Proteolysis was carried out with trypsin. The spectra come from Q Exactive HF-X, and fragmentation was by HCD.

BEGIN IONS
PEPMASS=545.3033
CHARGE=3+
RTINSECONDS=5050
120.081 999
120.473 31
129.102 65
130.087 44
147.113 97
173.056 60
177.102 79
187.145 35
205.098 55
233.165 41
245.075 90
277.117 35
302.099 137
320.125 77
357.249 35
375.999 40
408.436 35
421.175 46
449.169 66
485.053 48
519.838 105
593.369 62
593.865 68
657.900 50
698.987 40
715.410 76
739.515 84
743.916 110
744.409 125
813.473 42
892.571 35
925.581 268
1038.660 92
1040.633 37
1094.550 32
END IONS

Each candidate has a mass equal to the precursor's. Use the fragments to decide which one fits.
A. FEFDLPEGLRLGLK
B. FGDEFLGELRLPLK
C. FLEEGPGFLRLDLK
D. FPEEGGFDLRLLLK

Option B: FGDEFLGELRLPLK. Matches (b and y ions) = 4 for A, 14 for B, 3 for C and 4 for D.

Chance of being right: 99%
What each peak is: 147.113 = y_1, 357.249 = y_3, 739.515 = y_6, 925.581 = y_8, 1038.660 = y_9, 519.838 = y_9++, 593.369 = y_10++, 657.900 = y_11++, 715.410 = y_12++, 743.916 = y_13++, 205.098 = b_2, 320.125 = b_3, 449.169 = b_4, 744.409 = b_13++, 129.102 = y_1-H2O, 130.087 = y_1-NH3, 177.102 = a_2, 421.175 = a_4, 173.056 = GD internal, 277.117 = EF internal, 302.099 = GDE internal, 120.081 = immonium F, 593.865 = y_10++ iso1